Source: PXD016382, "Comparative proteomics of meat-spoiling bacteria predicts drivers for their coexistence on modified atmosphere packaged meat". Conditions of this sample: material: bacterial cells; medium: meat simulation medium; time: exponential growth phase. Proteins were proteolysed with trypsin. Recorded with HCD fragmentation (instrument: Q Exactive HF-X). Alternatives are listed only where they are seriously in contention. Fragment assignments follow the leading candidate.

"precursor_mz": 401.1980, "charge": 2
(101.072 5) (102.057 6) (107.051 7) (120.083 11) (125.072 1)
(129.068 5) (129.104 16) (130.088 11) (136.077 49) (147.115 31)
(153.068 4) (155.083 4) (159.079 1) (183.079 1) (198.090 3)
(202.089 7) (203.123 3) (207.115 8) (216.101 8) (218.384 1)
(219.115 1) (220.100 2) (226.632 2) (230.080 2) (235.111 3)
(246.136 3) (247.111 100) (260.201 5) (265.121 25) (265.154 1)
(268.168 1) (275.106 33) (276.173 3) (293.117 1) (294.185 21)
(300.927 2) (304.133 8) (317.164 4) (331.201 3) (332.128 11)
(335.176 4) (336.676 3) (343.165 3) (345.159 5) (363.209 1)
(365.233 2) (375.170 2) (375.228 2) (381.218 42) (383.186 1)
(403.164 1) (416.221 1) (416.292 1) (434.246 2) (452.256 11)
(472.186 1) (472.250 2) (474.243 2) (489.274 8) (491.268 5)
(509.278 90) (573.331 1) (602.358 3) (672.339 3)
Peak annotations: 101.072 (GA-CO internal) | 102.057 (a1) | 120.083 (Imm-F) | 129.068 (GA internal) | 129.104 (y1-H2O) | 130.088 (y1-NH3) | 136.077 (Imm-Y) | 147.115 (y1) | 159.079 (AS internal) | 198.090 (GAS-H2O internal) | 207.115 (SF-CO internal) | 216.101 (GAS internal) | 226.632 (y4++) | 235.111 (SF internal) | 246.136 (y5-H2O++) | 265.121 (a2) | 275.106 (b2-H2O) | 276.173 (y2-H2O) | 293.117 (b2) | 294.185 (y2) | 332.128 (b3-H2O) | 336.676 (y6++) | 363.209 (y3-H2O) | 381.218 (y3) | 403.164 (b4-H2O) | 434.246 (y4-H2O) | 452.256 (y4) | 491.268 (y5-H2O) | 509.278 (y5) | 672.339 (y6)
Assignment: EYGASFK
Estimated probability: 99%
Mods: none; Elemental formula: C37H52N8O12; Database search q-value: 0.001; Residues the ladder does not order: none